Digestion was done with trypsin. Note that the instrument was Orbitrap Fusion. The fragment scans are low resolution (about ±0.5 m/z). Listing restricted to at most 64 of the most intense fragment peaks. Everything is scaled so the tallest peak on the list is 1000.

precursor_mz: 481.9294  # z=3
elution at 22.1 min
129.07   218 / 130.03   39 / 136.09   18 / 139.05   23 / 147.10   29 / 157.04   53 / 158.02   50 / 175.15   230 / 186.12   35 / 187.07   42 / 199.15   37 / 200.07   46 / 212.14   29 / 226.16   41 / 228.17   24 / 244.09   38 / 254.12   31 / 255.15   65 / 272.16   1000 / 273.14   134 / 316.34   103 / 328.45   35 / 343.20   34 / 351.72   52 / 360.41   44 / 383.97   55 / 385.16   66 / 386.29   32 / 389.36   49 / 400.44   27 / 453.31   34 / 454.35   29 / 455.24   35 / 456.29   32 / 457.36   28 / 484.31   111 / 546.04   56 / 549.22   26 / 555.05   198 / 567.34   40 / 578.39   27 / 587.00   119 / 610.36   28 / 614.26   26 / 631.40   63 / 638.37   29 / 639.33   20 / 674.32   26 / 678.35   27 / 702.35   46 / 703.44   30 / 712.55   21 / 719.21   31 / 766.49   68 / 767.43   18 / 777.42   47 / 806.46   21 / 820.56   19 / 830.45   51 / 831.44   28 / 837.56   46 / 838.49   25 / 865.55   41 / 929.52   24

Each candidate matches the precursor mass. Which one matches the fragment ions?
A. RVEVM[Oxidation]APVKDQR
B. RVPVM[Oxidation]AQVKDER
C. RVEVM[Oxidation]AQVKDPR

C, which is RVEVM[Oxidation]AQVKDPR.

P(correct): 0.99
Assigned peaks: y2 272.16, y1 175.15, a1 or b2 2+ 129.07, b10 2+ 587.00, b4 484.31, b5 2+ 316.34, b3 385.16, y2-NH3 255.15, b5 631.40, b6 2+ 351.72, b7 830.45, b6 702.35, b7 iso1 831.44, b8 929.52, a2 228.17